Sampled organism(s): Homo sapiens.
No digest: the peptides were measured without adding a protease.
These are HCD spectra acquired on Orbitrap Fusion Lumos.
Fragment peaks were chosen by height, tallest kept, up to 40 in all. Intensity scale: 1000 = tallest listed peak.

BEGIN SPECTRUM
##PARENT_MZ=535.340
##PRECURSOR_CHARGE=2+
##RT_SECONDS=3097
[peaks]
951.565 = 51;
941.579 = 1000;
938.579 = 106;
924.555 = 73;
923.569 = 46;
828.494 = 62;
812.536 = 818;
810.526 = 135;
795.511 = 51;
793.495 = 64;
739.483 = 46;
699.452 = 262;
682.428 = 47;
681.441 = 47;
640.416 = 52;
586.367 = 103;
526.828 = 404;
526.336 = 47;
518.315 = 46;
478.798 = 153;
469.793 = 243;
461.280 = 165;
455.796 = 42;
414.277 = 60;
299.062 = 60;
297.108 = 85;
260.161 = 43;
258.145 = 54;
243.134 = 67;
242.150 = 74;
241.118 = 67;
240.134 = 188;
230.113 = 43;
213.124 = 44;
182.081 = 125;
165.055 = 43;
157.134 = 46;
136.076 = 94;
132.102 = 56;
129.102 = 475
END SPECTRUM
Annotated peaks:
132.10 → y1 +I
260.16 → y2 +Q
586.37 → y5 +RVA
699.45 → y6 +L
812.54 → y7 +L
941.58 → y8 +E
258.15 → b2 +KE
640.42 → b5 +LLR
739.48 → b6 +V
810.53 → b7 +A
938.58 → b8 +Q
469.79 → b8^2
242.15 → y2-18
243.13 → y2-17
682.43 → y6-17
795.51 → y7-17
923.57 → y8-18
924.56 → y8-17
240.13 → b2-18
241.12 → b2-17
793.50 → b7-17
461.28 → b8-17^2
526.34 → precursor-18^2
526.83 → precursor-17^2
Candidates:
1. KELLRVAQI	99%
Molecular formula: C48H88N14O13
Monoisotopic mass: 1068.6655 Da
Matched intensity: 74%
Backbone bonds with an ion: 8 of 8
Taxon: Homo sapiens
Residues whose order the peaks leave open: none